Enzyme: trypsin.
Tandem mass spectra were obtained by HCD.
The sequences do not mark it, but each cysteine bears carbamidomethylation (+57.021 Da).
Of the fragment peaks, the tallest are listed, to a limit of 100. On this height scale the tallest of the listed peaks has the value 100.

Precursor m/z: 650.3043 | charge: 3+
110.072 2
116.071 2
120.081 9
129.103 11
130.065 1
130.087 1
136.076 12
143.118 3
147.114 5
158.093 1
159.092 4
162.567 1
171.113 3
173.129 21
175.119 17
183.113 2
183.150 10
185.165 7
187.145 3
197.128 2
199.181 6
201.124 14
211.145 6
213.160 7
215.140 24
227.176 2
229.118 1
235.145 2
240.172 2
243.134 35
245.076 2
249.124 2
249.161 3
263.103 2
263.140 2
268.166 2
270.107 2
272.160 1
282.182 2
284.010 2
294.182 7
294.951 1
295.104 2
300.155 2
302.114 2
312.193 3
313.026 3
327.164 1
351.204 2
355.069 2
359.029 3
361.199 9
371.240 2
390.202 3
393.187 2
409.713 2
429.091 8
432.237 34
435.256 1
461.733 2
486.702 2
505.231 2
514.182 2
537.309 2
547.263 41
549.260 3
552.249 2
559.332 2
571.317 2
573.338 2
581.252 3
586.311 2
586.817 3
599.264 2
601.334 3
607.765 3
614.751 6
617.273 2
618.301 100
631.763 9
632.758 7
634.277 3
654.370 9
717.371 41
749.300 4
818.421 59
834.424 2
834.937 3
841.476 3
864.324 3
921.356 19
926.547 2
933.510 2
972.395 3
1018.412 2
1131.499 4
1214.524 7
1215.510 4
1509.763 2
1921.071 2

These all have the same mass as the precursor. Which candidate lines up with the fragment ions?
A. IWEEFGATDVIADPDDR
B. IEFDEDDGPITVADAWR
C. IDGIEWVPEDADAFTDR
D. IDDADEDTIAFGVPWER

Choice B (IEFDEDDGPITVADAWR).

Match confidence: 99%
Annotation: 120.081 -> immonium F | 143.118 -> int(VA-CO) | 158.093 -> y1-NH3 | 159.092 -> immonium W | 171.113 -> int(VA) | 173.129 -> int(TV-CO) | 175.119 -> y1 | 183.113 -> int(TV-H2O) | 183.150 -> int(PI-CO) | 201.124 -> int(TV) | 211.145 -> int(PI) | 215.140 -> a2 | 243.134 -> b2 | 245.076 -> int(DE) | 263.103 -> int(FD) | 268.166 -> int(GPI) | 270.107 -> int(DGP) | 272.160 -> int(TVA) | 294.182 -> int(PIT-H2O) | 312.193 -> int(PIT) | 361.199 -> y2 | 390.202 -> b3 | 409.713 -> y7²⁺ | 432.237 -> y3 | 505.231 -> b4 | 547.263 -> y4 | 618.301 -> y5 | 634.277 -> b5 | 717.371 -> y6 | 749.300 -> b6 | 818.421 -> y7 | 864.324 -> b7 | 921.356 -> b8 | 1018.412 -> b9 | 1131.499 -> b10 | 1214.524 -> b11-H2O